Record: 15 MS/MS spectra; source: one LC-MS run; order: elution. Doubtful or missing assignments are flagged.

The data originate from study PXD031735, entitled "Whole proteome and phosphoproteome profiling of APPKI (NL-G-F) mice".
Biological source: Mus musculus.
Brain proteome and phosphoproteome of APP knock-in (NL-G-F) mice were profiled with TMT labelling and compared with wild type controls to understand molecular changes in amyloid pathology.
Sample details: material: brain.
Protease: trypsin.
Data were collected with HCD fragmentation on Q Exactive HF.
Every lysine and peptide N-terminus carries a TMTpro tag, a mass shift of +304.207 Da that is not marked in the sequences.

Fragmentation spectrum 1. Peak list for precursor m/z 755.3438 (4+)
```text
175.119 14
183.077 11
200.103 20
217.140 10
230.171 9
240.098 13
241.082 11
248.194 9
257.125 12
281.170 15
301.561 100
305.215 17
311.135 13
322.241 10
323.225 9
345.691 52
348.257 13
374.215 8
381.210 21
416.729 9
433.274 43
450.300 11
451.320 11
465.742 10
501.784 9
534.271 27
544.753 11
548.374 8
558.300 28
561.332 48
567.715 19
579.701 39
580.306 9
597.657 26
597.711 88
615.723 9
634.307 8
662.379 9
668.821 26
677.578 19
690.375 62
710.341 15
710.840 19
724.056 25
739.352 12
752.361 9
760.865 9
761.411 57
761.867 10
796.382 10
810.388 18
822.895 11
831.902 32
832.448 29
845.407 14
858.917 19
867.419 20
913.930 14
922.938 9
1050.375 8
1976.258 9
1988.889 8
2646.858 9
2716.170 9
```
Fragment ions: y1 +R 175.119, y4 +AAG 374.215, y6 +PS 558.300, y9^2+ +SRE 465.742, y10^2+ +H 534.271, b1 +Q 433.274, b2 +Q 561.332, b3 +E 690.375, b4 +A 761.411, b5 +A 832.448, y13-H3PO4^2+ 668.821, a3 662.379, internal AAG 200.103, whole tag 305.215
Candidate peptides:
#1 QQEAAQQAAATT[Phospho]AS[Phospho]EHSREPSAAGR picked at isotope +1 - 55%
#2 QQEAAQQAAAT[Phospho]TAS[Phospho]EHSREPSAAGR picked at isotope +1 - 35%

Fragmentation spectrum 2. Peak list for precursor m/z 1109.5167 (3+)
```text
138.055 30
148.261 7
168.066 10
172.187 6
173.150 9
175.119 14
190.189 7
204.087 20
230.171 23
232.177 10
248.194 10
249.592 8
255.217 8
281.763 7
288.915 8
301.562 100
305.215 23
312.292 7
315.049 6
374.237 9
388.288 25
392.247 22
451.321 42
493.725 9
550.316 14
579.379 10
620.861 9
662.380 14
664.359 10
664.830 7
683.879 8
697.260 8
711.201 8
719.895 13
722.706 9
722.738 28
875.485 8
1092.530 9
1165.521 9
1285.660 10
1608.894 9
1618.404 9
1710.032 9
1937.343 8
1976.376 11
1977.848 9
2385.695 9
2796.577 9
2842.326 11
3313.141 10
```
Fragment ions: y1 +K 451.321, y2 +Q 579.379, b1 +S 392.247, b3 +AS 550.316, b4 +N 664.359, b7^2+ +GSK 620.861, b8-H3PO4^2+ 662.380, b9-H3PO4^2+ 719.895, whole tag 305.215
Candidate peptides:
#1 SASNGSKT[Phospho]DT[Phospho]EEEEEQQQQK picked at isotope +1 - 80%
#2 SASNGS[Phospho]KTDT[Phospho]EEEEEQQQQK picked at isotope +1 - 5%

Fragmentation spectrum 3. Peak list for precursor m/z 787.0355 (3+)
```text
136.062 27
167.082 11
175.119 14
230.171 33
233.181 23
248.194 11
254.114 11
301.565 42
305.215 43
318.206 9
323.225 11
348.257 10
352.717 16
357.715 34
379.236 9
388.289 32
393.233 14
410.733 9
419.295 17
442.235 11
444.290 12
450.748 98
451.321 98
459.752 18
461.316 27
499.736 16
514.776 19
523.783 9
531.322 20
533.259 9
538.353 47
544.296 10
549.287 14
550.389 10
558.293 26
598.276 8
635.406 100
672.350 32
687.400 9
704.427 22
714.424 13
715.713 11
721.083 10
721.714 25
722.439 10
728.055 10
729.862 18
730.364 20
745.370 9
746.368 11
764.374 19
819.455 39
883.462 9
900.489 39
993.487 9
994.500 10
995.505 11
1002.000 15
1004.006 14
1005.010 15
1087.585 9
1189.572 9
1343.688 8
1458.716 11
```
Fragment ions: y1 +K 451.321, y2 +S 538.353, y3 +P 635.406, y3^2+ 318.206, b1 +R 461.316, b6^2+ 499.736, y4-H3PO4 704.427, y4-H3PO4^2+ 352.717, y5-H3PO4 819.455, b2-NH3 531.322, b4-H3PO4 714.424, b4-H3PO4^2+ 357.715, b5-H3PO4^2+ 393.233, b6-H3PO4 900.489, b6-H3PO4^2+ 450.748, b7-H3PO4^2+ 514.776, b8-H3PO4^2+ 558.293, b8-H2O^2+ 598.276, b10-H3PO4 1343.688, b10-H3PO4^2+ 672.350, b11-H3PO4 1458.716, b11-H3PO4^2+ 729.862, whole tag 305.215, b11-H3PO4^2+ isotope 730.364
Candidate peptides:
#1 RSPS[Phospho]ADQSLDDS[Phospho]PSK picked at isotope +1 - 90%
#2 RS[Phospho]PSADQSLDDS[Phospho]PSK picked at isotope +1 - 5%
Matched intensity: 58%
Bonds covered: 5 of 14
Stretches of unproven order: S2-D6, Q7-S12

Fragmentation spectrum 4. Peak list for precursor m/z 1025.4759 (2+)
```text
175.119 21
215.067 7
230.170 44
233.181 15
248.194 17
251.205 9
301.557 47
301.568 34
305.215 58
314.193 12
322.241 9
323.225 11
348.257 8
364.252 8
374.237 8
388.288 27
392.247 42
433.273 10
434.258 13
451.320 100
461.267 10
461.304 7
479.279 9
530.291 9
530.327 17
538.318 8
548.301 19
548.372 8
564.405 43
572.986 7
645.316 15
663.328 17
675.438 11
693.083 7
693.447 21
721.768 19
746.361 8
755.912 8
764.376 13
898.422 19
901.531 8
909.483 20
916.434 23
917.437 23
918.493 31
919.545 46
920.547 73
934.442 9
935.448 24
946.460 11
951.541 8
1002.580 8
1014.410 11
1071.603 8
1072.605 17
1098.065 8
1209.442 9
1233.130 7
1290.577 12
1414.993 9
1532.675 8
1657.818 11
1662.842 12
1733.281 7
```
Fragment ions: y1 +K 451.320, y2 +L 564.405, y3 +E 693.447, y5 +PE 919.545, b1 +S 392.247, b2 +S 479.279, y3-H2O 675.438, y5-H2O 901.531, y6-H3PO4 1002.580, b2-H2O 461.267, b3-H3PO4 548.301, b4-H3PO4 663.328, b5-H3PO4 764.376, b8-H2O 1209.442, a1 364.252, whole tag 305.215, y5 isotope 920.547
Candidate peptides:
#1 SSS[Phospho]DTST[Phospho]PEELK picked at isotope +1 - 70%
#2 SSSDT[Phospho]ST[Phospho]PEELK picked at isotope +1 - 15%
#3 SSSDTS[Phospho]T[Phospho]PEELK picked at isotope +1 - 5%

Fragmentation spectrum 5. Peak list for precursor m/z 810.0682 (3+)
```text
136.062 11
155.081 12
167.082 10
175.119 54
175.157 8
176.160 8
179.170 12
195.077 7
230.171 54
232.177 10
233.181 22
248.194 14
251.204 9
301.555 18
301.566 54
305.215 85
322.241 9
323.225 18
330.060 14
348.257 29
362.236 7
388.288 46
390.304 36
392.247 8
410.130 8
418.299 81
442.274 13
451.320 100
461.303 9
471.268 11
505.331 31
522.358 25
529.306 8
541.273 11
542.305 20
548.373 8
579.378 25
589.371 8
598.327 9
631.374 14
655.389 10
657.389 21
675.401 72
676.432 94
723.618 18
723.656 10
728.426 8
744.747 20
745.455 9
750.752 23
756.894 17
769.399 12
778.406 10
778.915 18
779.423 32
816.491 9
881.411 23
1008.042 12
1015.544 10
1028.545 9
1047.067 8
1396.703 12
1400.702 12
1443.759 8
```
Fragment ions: y1 +K 451.320, y2 +A 522.358, y3 +G 579.378, y4 +P 676.432, b1 +L 418.299, b2 +S 505.331, y5-H3PO4 745.455, y6-H3PO4 816.491, y13-H3PO4^2+ 778.915, b4-H3PO4 675.401, a1 390.304, internal PATRD 541.273, whole tag 305.215, y13-H3PO4^2+ isotope 779.423
Candidate peptides:
#1 LSTS[Phospho]PATRDEAAS[Phospho]PGAK picked at isotope +1 - 70%
#2 LST[Phospho]SPATRDEAAS[Phospho]PGAK picked at isotope +1 - 10%

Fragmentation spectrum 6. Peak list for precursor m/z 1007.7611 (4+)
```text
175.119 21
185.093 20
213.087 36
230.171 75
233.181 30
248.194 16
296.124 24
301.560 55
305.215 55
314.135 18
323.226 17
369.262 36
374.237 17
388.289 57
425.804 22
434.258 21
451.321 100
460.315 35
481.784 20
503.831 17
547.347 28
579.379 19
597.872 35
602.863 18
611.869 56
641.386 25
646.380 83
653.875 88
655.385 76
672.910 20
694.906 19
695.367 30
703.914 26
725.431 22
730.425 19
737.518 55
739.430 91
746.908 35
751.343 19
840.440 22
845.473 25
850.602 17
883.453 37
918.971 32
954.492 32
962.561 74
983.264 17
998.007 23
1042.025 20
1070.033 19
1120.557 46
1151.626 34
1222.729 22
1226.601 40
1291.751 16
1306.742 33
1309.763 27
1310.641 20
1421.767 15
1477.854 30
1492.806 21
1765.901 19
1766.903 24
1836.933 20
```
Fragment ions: y1 +K 451.321, y2 +Q 579.379, y6 962.561, y6^2+ 481.784, y9 +TSR 1306.742, y9^2+ 653.875, y10 +D 1421.767, y11 +A 1492.806, y11^2+ 746.908, y14 +SGE 1765.901, y14^2+ 883.453, y15 +A 1836.933, y15^2+ 918.971, y16^2+ +A 954.492, y17^2+ +S 998.007, y19^2+ +GS 1070.033, y20^2+ +T 1120.557, y22^2+ +PD 1226.601, y24^2+ +PA 1310.641, b1 +K 737.518, b1^2+ 369.262, b2 +L 850.602, b2^2+ 425.804, b3-H3PO4^2+ 460.315, b4-H3PO4^2+ 503.831, b5-H3PO4^2+ 547.347, b6-H3PO4 1222.729, b6-H3PO4^2+ 611.869, b7-H3PO4 1309.763, b7-H3PO4^2+ 655.385, b7-H2O^2+ 695.367, b8-H3PO4^2+ 703.914, b9-H3PO4 1477.854, b9-H3PO4^2+ 739.430, b11-H3PO4^2+ 845.473, internal SP 185.093, internal PD 213.087, internal ESP-H2O 296.124, internal ESP 314.135, whole tag 305.215, y14 isotope 1766.903
Candidate peptides:
#1 KLS[Phospho]SSESPAPDTGSSAASGEADTSRPGTQQK picked at isotope +1 - 75%
#2 KLSS[Phospho]SESPAPDTGSSAASGEADTSRPGTQQK picked at isotope +1 - 20%

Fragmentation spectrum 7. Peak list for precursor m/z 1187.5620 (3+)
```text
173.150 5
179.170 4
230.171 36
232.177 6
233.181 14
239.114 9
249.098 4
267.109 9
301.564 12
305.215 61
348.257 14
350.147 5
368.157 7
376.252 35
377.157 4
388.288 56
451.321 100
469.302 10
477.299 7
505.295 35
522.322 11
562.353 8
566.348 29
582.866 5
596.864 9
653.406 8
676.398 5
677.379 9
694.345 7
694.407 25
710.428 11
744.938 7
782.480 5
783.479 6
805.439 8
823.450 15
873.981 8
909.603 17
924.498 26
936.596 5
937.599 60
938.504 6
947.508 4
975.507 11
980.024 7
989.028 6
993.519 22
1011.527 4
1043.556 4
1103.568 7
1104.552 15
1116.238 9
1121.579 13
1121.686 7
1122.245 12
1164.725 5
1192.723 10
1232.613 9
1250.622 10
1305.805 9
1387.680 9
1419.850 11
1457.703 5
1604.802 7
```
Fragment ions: y1 +K 451.321, y2 +D 566.348, y3 +Q 694.407, y4 +E 823.450, y5 +T 924.498, b1 +A 376.252, b2 +E 505.295, b3 +K 937.599, b3^2+ 469.302, b5 +PS 1121.686, b6 +A 1192.723, b6^2+ 596.864, b7 +L 1305.805, b7^2+ 653.406, b8 +N 1419.850, b8^2+ 710.428, y3-H2O 676.398, y3-NH3 677.379, y4-H2O 805.439, y6-H3PO4 993.519, y7-H3PO4 1121.579, y8-H3PO4 1250.622, y9-H3PO4 1387.680, y9-H3PO4^2+ 694.345, b9-H3PO4^2+ 744.938, b11-H3PO4^2+ 873.981, b12-H3PO4^2+ 938.504, b13-H3PO4^2+ 989.028, a1 348.257, a2 477.299, a3 909.603, a6 1164.725, internal TH 239.114, internal HE-H2O 249.098, internal HE 267.109, internal ETH-H2O 350.147, internal ETH 368.157, internal EK 562.353, whole tag 305.215
Candidate peptides:
#1 AEKPSALNS[Phospho]EEETHEQS[Phospho]TEQDK picked at isotope +1 - 95%
Matched intensity: 71%
Bonds covered: 12 of 21
Stretches of unproven order: P4-S5, S9-S17

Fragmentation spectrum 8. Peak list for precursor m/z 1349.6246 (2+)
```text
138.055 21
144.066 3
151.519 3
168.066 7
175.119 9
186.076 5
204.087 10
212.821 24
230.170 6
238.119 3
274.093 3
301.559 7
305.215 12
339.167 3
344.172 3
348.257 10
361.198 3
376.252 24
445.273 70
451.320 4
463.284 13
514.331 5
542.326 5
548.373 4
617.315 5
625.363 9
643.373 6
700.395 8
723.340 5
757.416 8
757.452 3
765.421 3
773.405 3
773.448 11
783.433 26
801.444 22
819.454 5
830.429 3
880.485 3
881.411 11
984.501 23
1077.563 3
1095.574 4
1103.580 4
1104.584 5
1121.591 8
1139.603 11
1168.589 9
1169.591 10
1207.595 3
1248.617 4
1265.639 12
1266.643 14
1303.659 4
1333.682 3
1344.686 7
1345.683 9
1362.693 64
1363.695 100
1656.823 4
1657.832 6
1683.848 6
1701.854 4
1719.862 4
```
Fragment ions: y1 +R 175.119, y2 +W 361.198, y6 617.315, y8 +GV 773.405, y9 +G 830.429, y11 +PG 984.501, y13 +PS 1168.589, y14 +P 1265.639, y15 +P 1362.693, b1 +A 376.252, y2-NH3 344.172, y14-NH3 1248.617, y15-H2O 1344.686, b2-H3PO4 445.273, b3-H3PO4 542.326, b4-H3PO4 643.373, b4-H2O 723.340, b5-H3PO4 700.395, b6-H3PO4 801.444, b6-H2O 881.411, a1 348.257, internal PSPG 339.167, whole tag 305.215, y13 isotope 1169.591, y14 isotope 1266.643, y15-H2O isotope 1345.683, y15 isotope 1363.695
Candidate peptides:
#1 AS[Phospho]PTGTPGTT[Phospho]PPPSPGGGVGGAAWR picked at isotope +1 - 75%
#2 ASPT[Phospho]GTPGTT[Phospho]PPPSPGGGVGGAAWR picked at isotope +1 - 5%
#3 AS[Phospho]PTGTPGT[Phospho]TPPPSPGGGVGGAAWR picked at isotope +1 - 5%

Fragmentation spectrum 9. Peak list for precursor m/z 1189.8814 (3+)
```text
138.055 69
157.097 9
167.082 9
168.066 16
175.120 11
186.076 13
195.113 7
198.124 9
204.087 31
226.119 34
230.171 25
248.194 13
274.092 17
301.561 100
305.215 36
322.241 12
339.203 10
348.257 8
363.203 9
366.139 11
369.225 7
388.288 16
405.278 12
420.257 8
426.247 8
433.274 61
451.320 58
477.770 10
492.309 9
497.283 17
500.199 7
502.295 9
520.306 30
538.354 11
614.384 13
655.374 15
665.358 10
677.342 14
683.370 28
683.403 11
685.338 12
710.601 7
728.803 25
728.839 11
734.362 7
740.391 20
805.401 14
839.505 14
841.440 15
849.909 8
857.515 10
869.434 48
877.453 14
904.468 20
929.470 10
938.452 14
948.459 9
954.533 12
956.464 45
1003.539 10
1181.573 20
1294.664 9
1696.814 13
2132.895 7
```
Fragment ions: y1 +K 451.320, y2 +Y 614.384, b1 +Q 433.274, b2 +S 520.306, b3 +Y 683.370, b4 +G 740.391, b5 +E 869.434, b6 +S 956.464, b8 +PQ 1181.573, b9 +L 1294.664, y3-H3PO4 683.403, y4-H3PO4 839.505, y4-H3PO4^2+ 420.257, y5-H3PO4 954.533, y5-H3PO4^2+ 477.770, y9-H3PO4^2+ 685.338, y12-H3PO4 1696.814, b2-H2O 502.295, b3-H2O 665.358, b6-H2O 938.452, a1 405.278, a2 492.309, a3 655.374, a5 841.440, internal PQ-CO 198.124, internal PQ 226.119, internal PQL 339.203, internal PTEGD 500.199, whole tag 305.215
Candidate peptides:
#1 QSYGESPQLLS[Phospho]PTPTEGDQDDRS[Phospho]YK picked at isotope +1 - 50%
#2 QSYGESPQLLSPT[Phospho]PTEGDQDDRS[Phospho]YK picked at isotope +1 - 45%

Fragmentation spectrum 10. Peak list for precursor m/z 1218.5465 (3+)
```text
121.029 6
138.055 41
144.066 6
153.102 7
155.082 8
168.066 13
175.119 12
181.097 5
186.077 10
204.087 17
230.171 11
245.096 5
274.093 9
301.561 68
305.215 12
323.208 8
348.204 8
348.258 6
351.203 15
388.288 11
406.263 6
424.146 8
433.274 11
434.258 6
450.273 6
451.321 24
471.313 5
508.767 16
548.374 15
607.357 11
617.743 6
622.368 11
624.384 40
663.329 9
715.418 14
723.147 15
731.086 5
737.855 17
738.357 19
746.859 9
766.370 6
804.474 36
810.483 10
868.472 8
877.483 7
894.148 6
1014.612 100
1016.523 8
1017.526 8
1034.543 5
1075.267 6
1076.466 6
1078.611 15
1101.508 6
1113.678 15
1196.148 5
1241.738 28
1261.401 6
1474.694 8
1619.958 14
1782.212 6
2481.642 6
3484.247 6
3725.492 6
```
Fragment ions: y1 +R 175.119, y6 624.384, y8 +PM[Oxidation] 868.472, y10 +PL 1078.611, b1 +Q 433.274, y6-NH3 607.357, y8-CH4SO 804.474, y10-CH4SO 1014.612, y11-CH4SO 1113.678, y13-CH4SO 1241.738, b4-H3PO4 715.418, b6-H3PO4 1016.523, b6-H3PO4^2+ 508.767, b10-H3PO4 1474.694, b10-H3PO4^2+ 737.855, b11-H3PO4^2+ 766.370, whole tag 305.215, b10-H3PO4^2+ isotope 738.357, b6-H3PO4 isotope 1017.526
Candidate peptides:
#1 QRGS[Phospho]WDSQQDGSGYES[Phospho]DGAVPLPM[Oxidation]PGPVVR picked at isotope +1 - 30%
#2 QRGS[Phospho]WDSQQDGS[Phospho]GYESDGAVPLPM[Oxidation]PGPVVR picked at isotope +1 - 20%
#3 QRGS[Phospho]WDSQQDGSGY[Phospho]ESDGAVPLPM[Oxidation]PGPVVR picked at isotope +1 - 20%
#4 QRGSWDS[Phospho]QQDGSGYES[Phospho]DGAVPLPM[Oxidation]PGPVVR picked at isotope +1 - 10%

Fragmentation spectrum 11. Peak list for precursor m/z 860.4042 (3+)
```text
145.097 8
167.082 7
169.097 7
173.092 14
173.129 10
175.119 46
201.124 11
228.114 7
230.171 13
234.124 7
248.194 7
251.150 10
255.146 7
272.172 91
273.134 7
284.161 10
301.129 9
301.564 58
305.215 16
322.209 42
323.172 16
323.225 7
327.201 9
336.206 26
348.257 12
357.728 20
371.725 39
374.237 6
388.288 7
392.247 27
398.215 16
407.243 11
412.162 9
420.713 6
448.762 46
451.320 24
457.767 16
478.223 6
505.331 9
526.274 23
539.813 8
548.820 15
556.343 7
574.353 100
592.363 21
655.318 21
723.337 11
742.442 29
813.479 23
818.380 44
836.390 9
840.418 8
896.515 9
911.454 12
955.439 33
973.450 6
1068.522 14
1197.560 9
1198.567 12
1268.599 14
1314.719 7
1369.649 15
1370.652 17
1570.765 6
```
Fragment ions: y1 +R 175.119, y2 +P 272.172, b1 +S 392.247, b2 +L 505.331, b5 +S[Phospho]PA 840.418, b6 +A 911.454, y2-NH3 255.146, y4-H3PO4 398.215, y5-H3PO4 526.274, y6-H3PO4 655.318, y7-H3PO4 818.380, y8-H3PO4 955.439, y8-H3PO4^2+ 478.223, y9-H3PO4 1068.522, y10-H3PO4 1197.560, y11-H3PO4 1268.599, y12-H3PO4 1369.649, b3-H3PO4 574.353, b5-H3PO4 742.442, b6-H3PO4 813.479, b11-H3PO4 1314.719, internal AT-CO 145.097, internal PA 169.097, internal AT 173.092, internal TV-CO 173.129, internal TV 201.124, internal LH 251.150, internal HY-CO 273.134, internal HY 301.129, whole tag 305.215, y10-H3PO4 isotope 1198.567, y12-H3PO4 isotope 1370.652
Candidate peptides:
#1 SLS[Phospho]PAATVTAELHYEQGS[Phospho]PR picked at isotope +1 - 98%
Matched intensity: 58%
Bonds covered: 6 of 19
Stretches of unproven order: S3-A5, T7-S18

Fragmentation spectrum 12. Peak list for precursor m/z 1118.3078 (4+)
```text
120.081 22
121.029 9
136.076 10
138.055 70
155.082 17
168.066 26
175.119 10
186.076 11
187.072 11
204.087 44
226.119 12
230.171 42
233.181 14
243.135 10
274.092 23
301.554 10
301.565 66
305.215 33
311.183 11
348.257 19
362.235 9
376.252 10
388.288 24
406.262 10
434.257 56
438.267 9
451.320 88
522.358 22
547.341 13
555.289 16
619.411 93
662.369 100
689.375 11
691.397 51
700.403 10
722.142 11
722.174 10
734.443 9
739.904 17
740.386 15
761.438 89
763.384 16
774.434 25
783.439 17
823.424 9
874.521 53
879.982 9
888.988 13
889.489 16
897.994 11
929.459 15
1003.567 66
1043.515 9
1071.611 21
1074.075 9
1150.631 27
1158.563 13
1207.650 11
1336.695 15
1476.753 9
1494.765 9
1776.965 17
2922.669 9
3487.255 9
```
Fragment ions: y1 +K 451.320, y2 +A 522.358, y3 +P 619.411, y11^2+ 740.386, y13^3+ +PS 555.289, b1 +E 434.257, b2 +I 547.341, b3 +D 662.369, b4 +V 761.438, b5 +L 874.521, b6 +E 1003.567, b7 +F 1150.631, b8 +G 1207.650, b9 +E 1336.695, b11 +SA 1494.765, y8-H3PO4 1071.611, y11-H3PO4^2+ 691.397, y13-H3PO4^2+ 783.439, y13-H2O^2+ 823.424, y16-H3PO4^2+ 897.994, b11-H2O 1476.753, a1 406.262, internal PG 155.082, internal GE 187.072, internal PQ 226.119, internal LE 243.135, internal PGR 311.183, immonium F 120.081, whole tag 305.215
Candidate peptides:
#1 EIDVLEFGESAPAAS[Phospho]KENSAAPSPGRPQSAS[Phospho]PAK picked at isotope +2 - 30%
#2 EIDVLEFGESAPAAS[Phospho]KEN[Deamidated]SAAPSPGRPQS[Phospho]ASPAK picked at isotope +1 - 30%
#3 EIDVLEFGESAPAASKENSAAPS[Phospho]PGRPQSAS[Phospho]PAK picked at isotope +2 - 15%

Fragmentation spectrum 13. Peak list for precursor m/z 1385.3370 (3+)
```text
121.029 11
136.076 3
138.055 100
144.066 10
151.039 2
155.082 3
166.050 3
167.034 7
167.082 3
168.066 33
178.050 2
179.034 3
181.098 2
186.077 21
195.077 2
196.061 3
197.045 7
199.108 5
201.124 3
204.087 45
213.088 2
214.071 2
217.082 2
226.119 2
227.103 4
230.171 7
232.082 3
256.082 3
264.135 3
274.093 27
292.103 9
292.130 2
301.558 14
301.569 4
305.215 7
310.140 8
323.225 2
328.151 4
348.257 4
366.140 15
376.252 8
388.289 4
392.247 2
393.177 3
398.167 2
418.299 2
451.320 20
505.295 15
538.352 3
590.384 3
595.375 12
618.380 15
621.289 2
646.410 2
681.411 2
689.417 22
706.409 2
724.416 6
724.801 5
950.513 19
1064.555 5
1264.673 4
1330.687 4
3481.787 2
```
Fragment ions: y1 +K 451.320, y2 +S 538.352, y3 +G 595.375, y4 +E 724.416, y6 +PE 950.513, y7 +N 1064.555, y9 +SL 1264.673, b1 +A 376.252, b2 +E 505.295, b3 +L 618.380, b4 +A 689.417, y4-H2O 706.409, a1 348.257, a3 590.384, internal PET-H2O 310.140, internal PET 328.151, whole tag 305.215
Candidate peptides:
#1 AELAPETTET[Phospho]PVET[Phospho]PETVQATDLSLNPEEGSK picked at isotope +2 - 25%
#2 AELAPET[Phospho]TET[Phospho]PVETPETVQATDLSLNPEEGSK picked at isotope +2 - 10%
#3 AELAPET[Phospho]TETPVET[Phospho]PETVQATDLSLNPEEGSK picked at isotope +2 - 10%
#4 AELAPETTET[Phospho]PVETPETVQAT[Phospho]DLSLNPEEGSK picked at isotope +2 - 10%

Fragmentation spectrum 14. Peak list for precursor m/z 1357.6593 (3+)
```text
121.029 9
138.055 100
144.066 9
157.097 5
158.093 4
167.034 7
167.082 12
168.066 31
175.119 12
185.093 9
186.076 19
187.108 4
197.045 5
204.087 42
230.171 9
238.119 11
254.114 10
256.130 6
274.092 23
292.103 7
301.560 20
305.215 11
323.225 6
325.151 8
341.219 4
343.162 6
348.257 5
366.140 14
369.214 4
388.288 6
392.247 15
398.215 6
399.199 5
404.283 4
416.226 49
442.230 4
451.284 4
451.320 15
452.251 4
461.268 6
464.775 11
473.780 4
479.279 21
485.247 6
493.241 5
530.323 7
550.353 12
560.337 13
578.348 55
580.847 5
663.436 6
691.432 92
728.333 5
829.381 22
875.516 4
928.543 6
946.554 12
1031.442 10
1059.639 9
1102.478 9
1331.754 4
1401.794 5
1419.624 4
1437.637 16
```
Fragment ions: y1 +R 175.119, y4 +PGS 416.226, b1 +S 392.247, b2 +S 479.279, b3 +V 578.348, b4 +L 691.432, b6 +PS 875.516, b7 +A 946.554, b8 +L 1059.639, y1-NH3 158.093, y4-H2O 398.215, y4-NH3 399.199, y5-H3PO4 485.247, y8-H3PO4 728.333, y9-H3PO4 829.381, y11-H3PO4 1031.442, y12-H3PO4 1102.478, y15-H3PO4 1437.637, b2-H2O 461.268, b3-H2O 560.337, b7-H2O 928.543, b12-H2O 1401.794, a2 451.284, a3 550.353, a4 663.436, internal PS-CO 157.097, internal PS-H2O 167.082, internal PS 185.093, internal SV 187.108, internal PSA-H2O 238.119, internal PSA 256.130, internal SAPS 343.162, internal LPSA 369.214, internal PSSAV 442.230, whole tag 305.215
Candidate peptides:
#1 SSVLPSALTTSAPSSAVSVVSSVDPTHASDTGGES[Phospho]PGSR picked at isotope +2 - 90%
Matched intensity: 55%
Bonds covered: 9 of 38
Stretches of unproven order: P5-S6, T9-S35, P36-S38

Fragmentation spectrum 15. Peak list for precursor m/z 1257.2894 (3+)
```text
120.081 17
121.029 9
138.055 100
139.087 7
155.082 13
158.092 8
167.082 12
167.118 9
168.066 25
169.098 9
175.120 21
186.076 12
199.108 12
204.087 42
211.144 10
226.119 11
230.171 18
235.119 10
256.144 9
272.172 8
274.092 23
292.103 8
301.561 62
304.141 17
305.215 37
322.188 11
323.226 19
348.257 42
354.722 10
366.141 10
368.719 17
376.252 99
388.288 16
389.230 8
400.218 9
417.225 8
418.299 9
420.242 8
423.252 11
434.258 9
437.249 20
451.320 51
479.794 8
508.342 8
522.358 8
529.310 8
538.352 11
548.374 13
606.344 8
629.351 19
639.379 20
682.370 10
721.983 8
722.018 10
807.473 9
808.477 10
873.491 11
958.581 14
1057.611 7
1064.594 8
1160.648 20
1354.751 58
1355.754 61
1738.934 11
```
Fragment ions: y1 +R 175.120, y2 +F 322.188, y7 807.473, y11 1160.648, y12^2+ +P 629.351, y13 +P 1354.751, b1 +A 376.252, y1-NH3 158.092, b4-H3PO4 639.379, b6-H3PO4 873.491, b6-H3PO4^2+ 437.249, b8-H3PO4 1057.611, b8-H3PO4^2+ 529.310, a1 348.257, internal PGA 226.119, immonium F 120.081, whole tag 305.215, y7 isotope 808.477, y13 isotope 1355.754
Candidate peptides:
#1 APPS[Phospho]PHIAPS[Phospho]PWGPSSPTGQPPPGAQSSVVIFR picked at isotope +2 - 55%
#2 APPS[Phospho]PHIAPSPWGPSS[Phospho]PTGQPPPGAQSSVVIFR picked at isotope +2 - 20%
#3 APPS[Phospho]PHIAPSPWGPS[Phospho]SPTGQPPPGAQSSVVIFR picked at isotope +2 - 10%
#4 APPS[Phospho]PHIAPSPWGPSSPT[Phospho]GQPPPGAQSSVVIFR picked at isotope +2 - 5%